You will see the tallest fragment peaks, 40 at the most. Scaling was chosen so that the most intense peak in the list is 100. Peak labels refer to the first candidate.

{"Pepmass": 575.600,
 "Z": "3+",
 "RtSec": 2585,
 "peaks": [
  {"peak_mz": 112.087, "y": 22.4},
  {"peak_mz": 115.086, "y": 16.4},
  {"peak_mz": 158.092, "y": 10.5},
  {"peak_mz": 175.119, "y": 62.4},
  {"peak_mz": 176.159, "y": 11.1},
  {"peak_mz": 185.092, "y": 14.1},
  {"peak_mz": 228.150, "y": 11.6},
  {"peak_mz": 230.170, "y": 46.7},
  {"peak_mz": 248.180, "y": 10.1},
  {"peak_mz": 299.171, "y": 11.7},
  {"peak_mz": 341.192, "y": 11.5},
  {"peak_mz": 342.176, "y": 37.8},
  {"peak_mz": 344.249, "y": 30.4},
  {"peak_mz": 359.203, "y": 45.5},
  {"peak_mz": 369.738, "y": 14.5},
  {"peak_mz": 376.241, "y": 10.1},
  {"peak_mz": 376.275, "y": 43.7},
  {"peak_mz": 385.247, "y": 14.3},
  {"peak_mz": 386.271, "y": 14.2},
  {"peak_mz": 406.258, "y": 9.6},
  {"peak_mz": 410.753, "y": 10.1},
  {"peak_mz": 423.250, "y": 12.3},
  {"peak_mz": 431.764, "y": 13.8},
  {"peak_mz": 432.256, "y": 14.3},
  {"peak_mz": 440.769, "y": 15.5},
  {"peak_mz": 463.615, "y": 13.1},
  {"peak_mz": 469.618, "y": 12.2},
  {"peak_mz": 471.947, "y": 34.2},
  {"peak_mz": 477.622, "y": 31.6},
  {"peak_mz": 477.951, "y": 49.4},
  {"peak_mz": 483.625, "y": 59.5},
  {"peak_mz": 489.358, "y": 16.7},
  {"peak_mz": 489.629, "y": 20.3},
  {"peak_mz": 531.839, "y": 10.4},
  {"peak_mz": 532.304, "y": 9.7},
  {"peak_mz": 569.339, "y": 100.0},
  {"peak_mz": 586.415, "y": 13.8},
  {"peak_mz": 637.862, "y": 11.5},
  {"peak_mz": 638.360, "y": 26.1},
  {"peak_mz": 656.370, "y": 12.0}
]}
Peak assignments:
mz,ion
175.12,y1
359.20,y3
569.34,y5
386.27,b1
158.09,y1-NH3
341.19,y3-H2O
342.18,y3-NH3
228.15,b2-H3PO4++
638.36,a3
112.09,imm. R-NH3
230.17,whole tag
Best hit: [TMT6plex]-RS[Phospho]LS[Phospho]RS[Phospho]PLPSR, probability 98%
Mods: a TMT 6/10/11-plex tag on the N-terminus, phosphorylation on S2, phosphorylation on S4 and phosphorylation on S6; Elemental formula: C60[13C]4H117N21[15N]O27P3; Bond coverage: 4 of 10; Organism: Homo sapiens

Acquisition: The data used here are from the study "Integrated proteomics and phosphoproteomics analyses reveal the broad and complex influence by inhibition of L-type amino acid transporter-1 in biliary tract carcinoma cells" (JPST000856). In terms of species, the sample is from Homo sapiens. Sample conditions: strain: KKU-213; material: biliary tract cancer cells; extract: IMAC phosphopeptide enrichment. The proteins underwent trypsin digestion. MS/MS acquired on Q Exactive.